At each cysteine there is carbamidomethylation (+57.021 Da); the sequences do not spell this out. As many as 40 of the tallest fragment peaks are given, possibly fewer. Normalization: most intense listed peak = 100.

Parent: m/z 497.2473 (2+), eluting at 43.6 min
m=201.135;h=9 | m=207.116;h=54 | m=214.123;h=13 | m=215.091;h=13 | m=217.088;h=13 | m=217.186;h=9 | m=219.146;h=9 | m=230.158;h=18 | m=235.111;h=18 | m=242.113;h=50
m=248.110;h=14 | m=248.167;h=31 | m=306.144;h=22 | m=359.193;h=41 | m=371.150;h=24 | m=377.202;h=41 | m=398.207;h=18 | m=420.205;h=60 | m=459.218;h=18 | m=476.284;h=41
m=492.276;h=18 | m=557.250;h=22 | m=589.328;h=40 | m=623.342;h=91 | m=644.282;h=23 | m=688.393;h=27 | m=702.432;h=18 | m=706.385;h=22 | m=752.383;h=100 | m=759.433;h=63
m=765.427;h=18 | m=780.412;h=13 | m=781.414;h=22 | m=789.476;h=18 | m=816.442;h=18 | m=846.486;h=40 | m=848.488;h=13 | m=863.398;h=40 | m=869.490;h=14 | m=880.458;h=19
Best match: [Acetyl]-AQEFVETK
Estimated confidence: 99%
Calculated monoisotopic mass: 992.4815 Da
Precursor error: -1.4 ppm
Share of listed intensity explained: 35%
Cleavages seen: 3 of 7
Source protein: Glutaredoxin-1 (glrx, A0A060W4C7)
Residues: 2-9
Protein's organism: Oncorhynchus mykiss
Annotated peaks: 214.123 [a2], 242.113 [b2], 359.193 [y3-H2O], 371.150 [b3], 377.202 [y3], 623.342 [y5], 752.383 [y6], 863.398 [y7-NH3]

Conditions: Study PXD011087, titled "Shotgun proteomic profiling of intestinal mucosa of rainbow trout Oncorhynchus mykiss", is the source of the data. Sampled organism(s): Oncorhynchus mykiss. Recorded for this sample: material: posterior intestinal mucosa; treatment: mock exposure (sterile tryptic soya broth); time: 3 days post exposure; extract: FASP tryptic digest. Proteins were proteolysed with trypsin. Recorded on TripleTOF 5600.